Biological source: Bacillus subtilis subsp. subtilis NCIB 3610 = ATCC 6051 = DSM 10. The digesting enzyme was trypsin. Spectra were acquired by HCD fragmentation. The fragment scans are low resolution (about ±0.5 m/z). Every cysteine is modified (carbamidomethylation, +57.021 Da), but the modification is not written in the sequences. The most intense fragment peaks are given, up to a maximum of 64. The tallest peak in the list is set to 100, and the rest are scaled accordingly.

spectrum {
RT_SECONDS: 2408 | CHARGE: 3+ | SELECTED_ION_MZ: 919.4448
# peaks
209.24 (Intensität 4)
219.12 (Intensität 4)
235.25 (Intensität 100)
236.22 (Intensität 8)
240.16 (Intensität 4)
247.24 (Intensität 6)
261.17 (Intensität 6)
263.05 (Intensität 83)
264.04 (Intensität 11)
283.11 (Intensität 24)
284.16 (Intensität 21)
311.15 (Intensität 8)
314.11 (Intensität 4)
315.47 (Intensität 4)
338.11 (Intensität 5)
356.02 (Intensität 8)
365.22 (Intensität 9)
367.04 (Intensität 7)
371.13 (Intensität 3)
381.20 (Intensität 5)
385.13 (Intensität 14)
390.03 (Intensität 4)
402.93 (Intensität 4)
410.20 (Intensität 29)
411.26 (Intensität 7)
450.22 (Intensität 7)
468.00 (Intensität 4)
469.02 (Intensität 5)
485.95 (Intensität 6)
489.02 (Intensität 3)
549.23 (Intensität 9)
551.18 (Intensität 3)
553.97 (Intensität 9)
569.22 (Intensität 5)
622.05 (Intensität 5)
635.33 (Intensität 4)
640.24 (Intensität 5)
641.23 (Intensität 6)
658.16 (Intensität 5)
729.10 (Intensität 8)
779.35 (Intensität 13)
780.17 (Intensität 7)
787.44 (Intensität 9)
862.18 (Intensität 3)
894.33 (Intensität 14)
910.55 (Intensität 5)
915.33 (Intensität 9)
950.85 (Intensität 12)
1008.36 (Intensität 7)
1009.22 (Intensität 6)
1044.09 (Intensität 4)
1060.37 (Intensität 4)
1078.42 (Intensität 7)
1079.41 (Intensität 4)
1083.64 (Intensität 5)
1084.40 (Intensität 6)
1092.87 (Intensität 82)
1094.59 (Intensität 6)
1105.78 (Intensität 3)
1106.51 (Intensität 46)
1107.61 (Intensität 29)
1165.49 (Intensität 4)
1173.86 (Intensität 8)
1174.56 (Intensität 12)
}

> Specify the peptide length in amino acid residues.
Peptide length = 23 residues.

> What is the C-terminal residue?
Arginine, i.e. R.

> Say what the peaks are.
- y3, 450.22
- y4, 549.23
- y6, 779.35
- y7, 894.33
- y9, 1106.51
- y9++, 553.97
- y10++, 635.33
- y16++, 950.85
- y17++, 1008.36
- y18++, 1044.09
- y19++, 1092.87
- y20++, 1173.86
- b2, 263.05
- b3, 410.20
- a2, 235.25
- b3 isotope, 411.26
- y6 isotope, 780.17
- y9 isotope, 1107.61

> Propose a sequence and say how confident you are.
{"YVFYPADTTTAEKYPDDTEVFKR": 0.99}

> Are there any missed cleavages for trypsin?
The enzyme failed to cut after K13 and K22, giving a count of 2.

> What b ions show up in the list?
b2 and b3.

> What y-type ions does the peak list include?
y3, y4, y6, y7, y9, y10, y16, y17, y18, y19 and y20.

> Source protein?
Uncharacterized lipoprotein YerH (yerH, O34629), residues 280 to 302.